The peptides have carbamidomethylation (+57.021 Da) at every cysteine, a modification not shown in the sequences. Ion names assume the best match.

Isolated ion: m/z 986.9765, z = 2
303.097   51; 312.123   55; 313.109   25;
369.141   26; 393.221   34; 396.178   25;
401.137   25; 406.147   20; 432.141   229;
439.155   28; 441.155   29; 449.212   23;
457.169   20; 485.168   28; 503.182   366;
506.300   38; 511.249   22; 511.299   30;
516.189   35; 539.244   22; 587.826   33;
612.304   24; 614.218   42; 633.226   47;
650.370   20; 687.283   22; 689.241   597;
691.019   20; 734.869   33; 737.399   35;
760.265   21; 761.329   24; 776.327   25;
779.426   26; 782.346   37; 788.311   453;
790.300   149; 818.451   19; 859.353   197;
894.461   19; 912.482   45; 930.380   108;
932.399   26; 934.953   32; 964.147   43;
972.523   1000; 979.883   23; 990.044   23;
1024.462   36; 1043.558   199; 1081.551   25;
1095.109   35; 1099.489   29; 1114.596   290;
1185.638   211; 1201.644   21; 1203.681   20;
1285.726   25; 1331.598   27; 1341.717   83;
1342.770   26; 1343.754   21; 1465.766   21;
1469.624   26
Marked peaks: 393.22 [y3 +AFR], 506.30 [y4 +L], 650.37 [y6 +SG], 818.45 [y8 +PA], 972.52 [y10 +PG], 1043.56 [y11 +A], 1114.60 [y12 +A], 1185.64 [y13 +A], 1341.72 [y15 +GV], 303.10 [b2 +(+42.01)-ME], 432.14 [b3 +E], 503.18 [b4 +A], 689.24 [b6 +EG], 788.31 [b7 +V], 859.35 [b8 +A], 930.38 [b9 +A], 485.17 [b4-H2O], 614.22 [b5-H2O]
Likeliest peptide: (+42.01)-MEEAEGVAAAPGPASGLAFR
Match confidence: 0.99
Modified residues: acetylation on the N-terminus
Precursor error: +1.2 ppm
Backbone bonds with an ion: 13 of 19
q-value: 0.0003
Protein: Reticulophagy regulator 3 (Retreg3, Q9CQV4)
Protein's organism: Mus musculus
Precursor neutral mass: 1971.938 Da

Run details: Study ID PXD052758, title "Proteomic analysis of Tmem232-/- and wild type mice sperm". Sample organism: Mus musculus. Conditions of this sample: material: sperm from caudal epididymis; time: 8 weeks old; multiplexed genotypes: Tmem232 knockout and wild type. The proteins underwent trypsin digestion. These spectra were measured on timsTOF Pro. Where isotope peaks gave a fragment's charge, it was converted to its singly charged m/z.